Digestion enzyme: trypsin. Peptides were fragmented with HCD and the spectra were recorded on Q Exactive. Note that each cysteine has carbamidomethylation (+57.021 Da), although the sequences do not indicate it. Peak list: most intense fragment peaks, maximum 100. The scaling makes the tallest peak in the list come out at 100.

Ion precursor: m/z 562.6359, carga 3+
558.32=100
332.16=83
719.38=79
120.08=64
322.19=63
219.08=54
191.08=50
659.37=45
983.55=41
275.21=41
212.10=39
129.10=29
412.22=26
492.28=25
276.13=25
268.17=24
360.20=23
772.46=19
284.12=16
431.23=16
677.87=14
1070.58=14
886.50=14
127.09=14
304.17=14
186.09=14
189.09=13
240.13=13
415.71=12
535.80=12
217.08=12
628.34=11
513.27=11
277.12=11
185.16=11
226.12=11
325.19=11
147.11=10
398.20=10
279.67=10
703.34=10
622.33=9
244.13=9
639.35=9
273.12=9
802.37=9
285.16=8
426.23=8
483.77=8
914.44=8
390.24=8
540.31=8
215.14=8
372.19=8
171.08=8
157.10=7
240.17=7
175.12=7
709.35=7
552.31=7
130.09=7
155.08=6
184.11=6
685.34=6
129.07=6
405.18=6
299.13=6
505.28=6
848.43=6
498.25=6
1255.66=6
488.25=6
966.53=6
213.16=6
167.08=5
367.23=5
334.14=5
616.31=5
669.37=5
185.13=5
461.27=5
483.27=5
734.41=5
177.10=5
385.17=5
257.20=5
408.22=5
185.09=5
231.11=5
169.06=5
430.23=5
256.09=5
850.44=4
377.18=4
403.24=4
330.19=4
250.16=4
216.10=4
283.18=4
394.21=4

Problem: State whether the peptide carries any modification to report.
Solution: Yes, oxidation on M1.

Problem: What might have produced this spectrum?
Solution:
#1 M(+15.99)AIVGQSPNLTPADKK (confidence 0.99)

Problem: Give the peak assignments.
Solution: [(147.11, "y1+ +K"), (275.21, "y2+ +K"), (390.24, "y3+ +D"), (461.27, "y4+ +A"), (558.32, "y5+ +P"), (279.67, "y5++"), (659.37, "y6+ +T"), (330.19, "y6++"), (772.46, "y7+ +L"), (886.50, "y8+ +N"), (983.55, "y9+ +P"), (492.28, "y9++"), (1070.58, "y10+ +S"), (535.80, "y10++"), (1255.66, "y12+ +GQ"), (628.34, "y12++"), (677.87, "y13++ +V"), (734.41, "y14++ +I"), (219.08, "b2+ +M(+15.99)A"), (332.16, "b3+ +I"), (431.23, "b4+ +V"), (488.25, "b5+ +G"), (616.31, "b6+ +Q"), (703.34, "b7+ +S"), (914.44, "b9+ +PN"), (129.10, "y1-H2O+"), (130.09, "y1-NH3+"), (257.20, "y2-H2O+"), (540.31, "y5-H2O+"), (966.53, "y9-NH3+"), (483.27, "y9-H2O++"), (483.77, "y9-NH3++"), (155.08, "b2-CH4SO+"), (268.17, "b3-CH4SO+"), (367.23, "b4-CH4SO+"), (552.31, "b6-CH4SO+"), (639.35, "b7-CH4SO+"), (685.34, "b7-H2O+"), (850.44, "b9-CH4SO+"), (191.08, "a2+"), (304.17, "a3+"), (403.24, "a4+"), (157.10, "int VG"), (167.08, "int SP-H2O"), (184.11, "int PN-CO"), (185.09, "int SP"), (185.13, "int AI"), (185.16, "int IV-CO"), (186.09, "int GQ"), (212.10, "int PN"), (213.16, "int IV"), (215.14, "int LT"), (216.10, "int QS"), (244.13, "int DK"), (273.12, "int GQS"), (284.12, "int PAD"), (285.16, "int VGQ"), (299.13, "int SPN"), (325.19, "int PNL"), (372.19, "int VGQS"), (385.17, "int TPAD"), (412.22, "int SPNL"), (426.23, "int PNLT")]
Probably mixed in: AGFEPGKDFR, 2+, precursor 562.28. Ions: b2+ 129.07, y1+ 175.12, b3+ 276.13, y2+ 322.19, b4+ 405.18, y5+ 622.33, y6+ 719.38, b8+ 802.37, y7+ 848.43